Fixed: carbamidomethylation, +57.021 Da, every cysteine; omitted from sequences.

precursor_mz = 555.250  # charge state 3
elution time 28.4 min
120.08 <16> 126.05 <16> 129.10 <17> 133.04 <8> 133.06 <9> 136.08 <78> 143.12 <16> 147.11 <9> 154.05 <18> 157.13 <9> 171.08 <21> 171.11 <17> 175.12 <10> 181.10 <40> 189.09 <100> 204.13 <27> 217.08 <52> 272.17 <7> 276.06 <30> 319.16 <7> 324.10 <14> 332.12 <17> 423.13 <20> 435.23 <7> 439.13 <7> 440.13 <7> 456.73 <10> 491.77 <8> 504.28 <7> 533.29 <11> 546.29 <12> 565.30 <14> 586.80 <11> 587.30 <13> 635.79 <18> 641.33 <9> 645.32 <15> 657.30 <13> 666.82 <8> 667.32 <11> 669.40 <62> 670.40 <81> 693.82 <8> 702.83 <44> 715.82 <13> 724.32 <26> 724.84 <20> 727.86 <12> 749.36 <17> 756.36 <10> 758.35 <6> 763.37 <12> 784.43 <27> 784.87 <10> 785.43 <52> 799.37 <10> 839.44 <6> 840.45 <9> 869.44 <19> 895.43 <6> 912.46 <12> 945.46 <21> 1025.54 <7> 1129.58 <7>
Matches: not identified
Observed mass: 1662.728 Da

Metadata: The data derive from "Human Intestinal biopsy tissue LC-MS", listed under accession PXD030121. The biological material was derived from Homo sapiens. Recorded for this sample: material: colon biopsy tissue; clinical group: severe ulcerative colitis; treatment: none (no infliximab history). Digestion protease: trypsin. Spectra were recorded on Orbitrap Exploris 480 using HCD fragmentation.